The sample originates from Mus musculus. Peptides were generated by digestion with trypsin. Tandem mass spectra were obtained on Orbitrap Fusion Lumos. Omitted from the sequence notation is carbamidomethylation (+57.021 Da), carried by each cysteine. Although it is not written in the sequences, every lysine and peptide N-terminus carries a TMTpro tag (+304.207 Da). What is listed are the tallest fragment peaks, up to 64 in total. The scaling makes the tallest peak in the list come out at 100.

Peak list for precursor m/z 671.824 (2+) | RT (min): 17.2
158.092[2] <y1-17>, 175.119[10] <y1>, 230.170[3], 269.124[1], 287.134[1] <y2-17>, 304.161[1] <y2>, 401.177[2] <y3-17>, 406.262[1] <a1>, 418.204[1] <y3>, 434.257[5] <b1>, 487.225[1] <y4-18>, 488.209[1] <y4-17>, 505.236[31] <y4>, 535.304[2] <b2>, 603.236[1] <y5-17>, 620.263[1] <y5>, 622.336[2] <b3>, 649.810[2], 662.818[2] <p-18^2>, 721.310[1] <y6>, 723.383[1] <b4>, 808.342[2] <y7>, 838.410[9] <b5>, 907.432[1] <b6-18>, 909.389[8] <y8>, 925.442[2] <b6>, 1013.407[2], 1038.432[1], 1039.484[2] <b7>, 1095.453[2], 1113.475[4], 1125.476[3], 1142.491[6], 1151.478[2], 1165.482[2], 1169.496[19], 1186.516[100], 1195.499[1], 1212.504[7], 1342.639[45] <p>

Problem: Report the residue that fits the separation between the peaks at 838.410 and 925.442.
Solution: The spacing comes out at 87.032. That corresponds to serine (S), residue mass 87.032.

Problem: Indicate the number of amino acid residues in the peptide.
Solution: Length: 9 residues.

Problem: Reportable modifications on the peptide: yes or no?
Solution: The answer is no.

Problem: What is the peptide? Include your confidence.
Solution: ETSTDSNER [0.99]

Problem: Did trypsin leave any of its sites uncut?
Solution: Missed sites: 0.

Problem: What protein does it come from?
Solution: AHNAK nucleoprotein 2 (Ahnak2, A0A7N9VR94), residues 2907 to 2915.